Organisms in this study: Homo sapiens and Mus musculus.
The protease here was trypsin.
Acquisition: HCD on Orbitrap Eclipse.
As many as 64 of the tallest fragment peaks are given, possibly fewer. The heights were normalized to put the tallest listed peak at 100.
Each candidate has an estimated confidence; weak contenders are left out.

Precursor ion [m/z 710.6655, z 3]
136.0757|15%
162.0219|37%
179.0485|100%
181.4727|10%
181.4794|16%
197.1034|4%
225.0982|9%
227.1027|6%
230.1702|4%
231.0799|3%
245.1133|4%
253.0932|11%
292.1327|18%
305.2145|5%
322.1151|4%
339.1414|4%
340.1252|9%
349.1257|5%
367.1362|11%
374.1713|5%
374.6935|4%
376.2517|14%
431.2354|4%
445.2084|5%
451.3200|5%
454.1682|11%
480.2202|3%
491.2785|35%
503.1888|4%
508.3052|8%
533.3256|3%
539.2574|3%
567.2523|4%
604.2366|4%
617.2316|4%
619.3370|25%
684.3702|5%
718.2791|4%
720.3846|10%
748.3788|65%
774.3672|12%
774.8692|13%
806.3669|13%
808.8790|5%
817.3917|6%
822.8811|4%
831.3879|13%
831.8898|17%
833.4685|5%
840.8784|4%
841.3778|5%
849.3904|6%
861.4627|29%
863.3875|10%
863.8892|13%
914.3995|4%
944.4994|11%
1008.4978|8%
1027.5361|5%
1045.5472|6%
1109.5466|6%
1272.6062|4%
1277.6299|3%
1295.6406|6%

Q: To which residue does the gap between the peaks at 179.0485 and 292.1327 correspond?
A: With a residue mass of 113.0841, leucine or isoleucine (L/I) matches the gap of 113.0842.

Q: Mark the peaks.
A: 179.0485 [y1] | 748.3788 [b4] | 491.2785 [b2] | 861.4627 [b5] | 619.3370 [b3] | 292.1327 [y2] | 136.0757 [Y immonium] | 376.2517 [b1] | 863.8892 [b12^2+ iso1] | 806.3669 [b11^2+] | 253.0932 [int HD] | 367.1362 [int HDN] | 944.4994 [b6-CH4SO] | 454.1682 [int SHDN] | 863.3875 [b12^2+] | 720.3846 [a4] | 225.0982 [int SH] | 340.1252 [int SHD] | 1008.4978 [b6] | 1295.6406 [b9-CH4SO] | 1045.5472 [b7-CH4SO] | 1109.5466 [b7] | 305.2145 [cleaved tag] | 833.4685 [a5] | 503.1888 [int YSHD] | 322.1151 [int SHD-H2O] | 197.1034 [int SH-CO] | 1272.6062 [b8] | 480.2202 [int HDNI]

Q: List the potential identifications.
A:
  (+304.21)-ADQELM(+15.99)TYSHDNIIC(+57.02) [high]

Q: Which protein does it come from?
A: Guanine nucleotide-binding protein G(I)/G(S)/G(T) subunit beta-1 (GNB1, P62873, Homo sapiens), residues 257 to 271 (other genes whose proteins hold it: 1).